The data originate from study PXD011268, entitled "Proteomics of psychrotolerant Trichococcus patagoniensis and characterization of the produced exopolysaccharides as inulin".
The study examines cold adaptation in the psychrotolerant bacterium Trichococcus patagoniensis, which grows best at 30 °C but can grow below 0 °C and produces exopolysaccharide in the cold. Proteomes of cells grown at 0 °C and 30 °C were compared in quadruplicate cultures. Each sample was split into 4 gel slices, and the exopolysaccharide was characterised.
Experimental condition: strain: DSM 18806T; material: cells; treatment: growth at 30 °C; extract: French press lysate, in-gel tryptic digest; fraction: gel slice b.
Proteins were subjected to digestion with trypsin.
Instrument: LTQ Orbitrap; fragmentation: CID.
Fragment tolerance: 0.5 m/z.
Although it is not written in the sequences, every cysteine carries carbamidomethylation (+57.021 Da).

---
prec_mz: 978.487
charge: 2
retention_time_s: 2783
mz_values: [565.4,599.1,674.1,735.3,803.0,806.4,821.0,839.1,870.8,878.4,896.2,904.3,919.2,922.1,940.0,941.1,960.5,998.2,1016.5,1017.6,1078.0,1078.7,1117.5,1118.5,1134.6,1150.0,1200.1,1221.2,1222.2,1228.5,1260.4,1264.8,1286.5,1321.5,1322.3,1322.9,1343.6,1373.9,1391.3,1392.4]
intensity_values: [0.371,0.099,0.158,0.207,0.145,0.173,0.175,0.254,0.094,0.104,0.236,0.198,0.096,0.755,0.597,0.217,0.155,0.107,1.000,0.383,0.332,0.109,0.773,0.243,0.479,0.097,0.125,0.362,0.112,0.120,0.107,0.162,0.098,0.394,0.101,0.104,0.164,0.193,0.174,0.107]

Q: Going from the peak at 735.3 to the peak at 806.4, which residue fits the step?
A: Observed 71.1, residue mass 71.0, matched to alanine (A).

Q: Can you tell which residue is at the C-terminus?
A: R, arginine.

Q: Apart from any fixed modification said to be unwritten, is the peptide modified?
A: No reportable modification.

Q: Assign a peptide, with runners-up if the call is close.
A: SIDTSMGFTPLAGITMGTR
Reliability: almost certain
Also possible: none

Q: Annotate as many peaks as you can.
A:
| m/z | ion |
|---|---|
| 565.4 | y5 |
| 735.3 | y7 |
| 806.4 | y8 |
| 919.2 | y9 |
| 1016.5 | y10 |
| 1117.5 | y11 |
| 1264.8 | y12 |
| 1321.5 | y13 |
| 821.0 | y16^2 |
| 878.4 | y17^2 |
| 839.1 | b8 |
| 674.1 | b7-H2O |
| 1260.4 | b13-H2O |
| 1017.6 | y10 M+1 |
| 1118.5 | y11 M+1 |

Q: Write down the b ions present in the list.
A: b8.